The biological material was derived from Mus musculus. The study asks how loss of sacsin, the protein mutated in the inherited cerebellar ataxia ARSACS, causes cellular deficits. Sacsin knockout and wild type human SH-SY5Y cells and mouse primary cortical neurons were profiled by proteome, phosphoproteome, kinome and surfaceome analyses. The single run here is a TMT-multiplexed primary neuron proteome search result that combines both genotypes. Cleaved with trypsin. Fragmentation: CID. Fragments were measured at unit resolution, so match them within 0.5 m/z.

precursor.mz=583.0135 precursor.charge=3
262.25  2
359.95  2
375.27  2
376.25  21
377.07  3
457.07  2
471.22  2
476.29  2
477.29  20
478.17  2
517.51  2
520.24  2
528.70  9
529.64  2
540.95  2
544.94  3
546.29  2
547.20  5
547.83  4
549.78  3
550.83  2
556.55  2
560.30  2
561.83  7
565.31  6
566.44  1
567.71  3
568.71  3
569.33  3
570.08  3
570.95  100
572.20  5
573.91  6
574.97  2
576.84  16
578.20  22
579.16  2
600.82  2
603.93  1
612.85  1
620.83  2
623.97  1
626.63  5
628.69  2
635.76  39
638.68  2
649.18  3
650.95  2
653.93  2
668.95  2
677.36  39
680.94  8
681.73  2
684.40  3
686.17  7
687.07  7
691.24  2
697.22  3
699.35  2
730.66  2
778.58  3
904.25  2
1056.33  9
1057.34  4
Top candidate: (+229.16)-IILQDEDITTK(+229.16)
Estimated probability: 99%
Mods: a TMT 6/10/11-plex tag on the N-terminus and a TMT 6/10/11-plex tag on K11
Matched intensity: 40%
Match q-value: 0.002
Species: Mus musculus
Order taken from the database: I1-L3, Q4-D7
Fragment assignments: 376.25 = y1; 377.07 = y1 isotope; 477.29 = y2; 478.17 = y2 isotope; 528.70 = b7++; 560.30 = y3-H2O; 569.33 = b3; 578.20 = y3; 579.16 = y3 isotope; 635.76 = b9++; 677.36 = b10-H2O++; 1056.33 = b7; 1057.34 = b7 isotope